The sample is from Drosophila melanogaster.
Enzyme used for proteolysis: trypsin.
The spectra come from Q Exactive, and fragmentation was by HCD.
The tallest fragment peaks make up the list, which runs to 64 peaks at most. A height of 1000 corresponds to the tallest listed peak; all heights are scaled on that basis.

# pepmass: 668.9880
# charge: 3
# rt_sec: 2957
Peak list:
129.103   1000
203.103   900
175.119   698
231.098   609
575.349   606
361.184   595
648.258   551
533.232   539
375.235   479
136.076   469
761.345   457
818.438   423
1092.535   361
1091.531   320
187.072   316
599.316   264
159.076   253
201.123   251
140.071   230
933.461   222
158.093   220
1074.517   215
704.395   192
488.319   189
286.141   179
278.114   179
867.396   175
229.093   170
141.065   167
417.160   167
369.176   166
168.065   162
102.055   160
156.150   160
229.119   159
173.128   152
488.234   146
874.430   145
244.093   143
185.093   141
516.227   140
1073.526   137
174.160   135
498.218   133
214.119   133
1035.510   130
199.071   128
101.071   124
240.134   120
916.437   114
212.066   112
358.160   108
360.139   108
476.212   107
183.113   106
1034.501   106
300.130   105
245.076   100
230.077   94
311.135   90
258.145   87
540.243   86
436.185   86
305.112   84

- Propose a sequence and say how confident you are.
  TEEGVVNNAGTDNESISIR (prob. 0.99)

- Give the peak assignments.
  a2 203.103
y1 175.119
b2 231.098
y5 575.349
y3 375.235
y7 818.438
y10 isotope 1092.535
y10 1091.531
y8 933.461
y1-NH3 158.093
y10-NH3 1074.517
y6 704.395
y4 488.319
internal-EGV 286.141
b4 417.160
E immonium 102.055
a5 488.234
b5 516.227
y10-H2O 1073.526
b5-H2O 498.218
y9 isotope 1035.510
y8-NH3 916.437
b3 360.139
y9 1034.501
internal-NNA 300.130

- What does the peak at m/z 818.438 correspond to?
  What appears at m/z 818.438 is y7, namely the last 7 residues (NESISIR), charge 1+.

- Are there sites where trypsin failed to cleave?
  Zero missed sites.